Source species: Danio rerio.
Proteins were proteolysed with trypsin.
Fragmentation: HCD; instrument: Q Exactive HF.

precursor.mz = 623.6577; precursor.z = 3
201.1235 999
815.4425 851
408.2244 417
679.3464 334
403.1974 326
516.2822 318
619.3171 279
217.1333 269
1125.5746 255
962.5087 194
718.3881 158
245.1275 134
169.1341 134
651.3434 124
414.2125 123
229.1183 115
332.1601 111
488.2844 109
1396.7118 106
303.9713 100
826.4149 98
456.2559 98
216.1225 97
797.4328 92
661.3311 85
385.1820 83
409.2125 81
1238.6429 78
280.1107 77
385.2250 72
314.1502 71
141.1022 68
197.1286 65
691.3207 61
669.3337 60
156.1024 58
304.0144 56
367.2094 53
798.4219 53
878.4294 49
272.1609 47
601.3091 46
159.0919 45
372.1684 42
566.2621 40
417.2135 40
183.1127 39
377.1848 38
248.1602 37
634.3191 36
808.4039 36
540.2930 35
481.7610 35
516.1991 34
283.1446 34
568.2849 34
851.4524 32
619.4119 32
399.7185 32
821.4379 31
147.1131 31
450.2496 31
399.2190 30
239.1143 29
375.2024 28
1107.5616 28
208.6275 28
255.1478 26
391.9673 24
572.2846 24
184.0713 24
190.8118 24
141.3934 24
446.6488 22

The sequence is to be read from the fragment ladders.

The precursor ion (m/z 623.6577, charge 3+) has a neutral mass of 1867.951 Da.

y ladder from the C-terminus, baseline water + proton = 19.018:
y1 147.1131: +128.0953 = K
y2 248.1602: +101.0471 = T
y3 385.2250: +137.0648 = H
y4 456.2559: +71.0309 = A
y5 619.3171: +163.0612 = Y
y6 718.3881: +99.0710 = V
y7 815.4425: +97.0544 = P
y8 962.5087: +147.0662 = F
y9 1125.5746: +163.0659 = Y
y10 1238.6429: +113.0683 = L/I
y12 1396.7118: +158.0689 = a gap consistent with A + S, or G + T
MH+ exceeds the last y ion by 472.25, corresponding to a stretch that the mass alone does not identify

Putting the steps together: [472.25 Da][158.0689 Da]LYFPVYAHTK. This is not a full sequence. L = Leu or Ile.

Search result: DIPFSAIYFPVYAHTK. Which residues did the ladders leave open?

472.25: DIPF, 472.232 by calculation
158.0689: SA, 158.069 by calculation
Whole peptide: calculated 1867.951 Da, measured 1867.951.

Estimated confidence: 0.99
Fragment ions: 147.1131 y(1), 248.1602 y(2), 385.2250 y(3), 456.2559 y(4), 619.3171 y(5), 718.3881 y(6), 815.4425 y(7), 408.2244 y(7)^2+, 962.5087 y(8), 481.7610 y(8)^2+, 1125.5746 y(9), 1238.6429 y(10), 1396.7118 y(12), 229.1183 b(2), 367.2094 y(3)-H2O, 601.3091 y(5)-H2O, 797.4328 y(7)-H2O, 798.4219 y(7)-NH3, 399.2190 y(7)-H2O^2+, 1107.5616 y(9)-H2O, 201.1235 a(2), 169.1341 internal-PV-CO, 197.1286 internal-PV, 217.1333 internal-PF-CO, 239.1143 internal-HT, 245.1275 internal-PF, 272.1609 internal-SAI, 314.1502 internal-PFS-H2O, 332.1601 internal-PFS, 372.1684 internal-YAH, 403.1974 internal-PFSA, 516.2822 internal-PFSAI, 568.2849 internal-PVYAH, 669.3337 internal-PVYAHT, 679.3464 internal-PFSAIY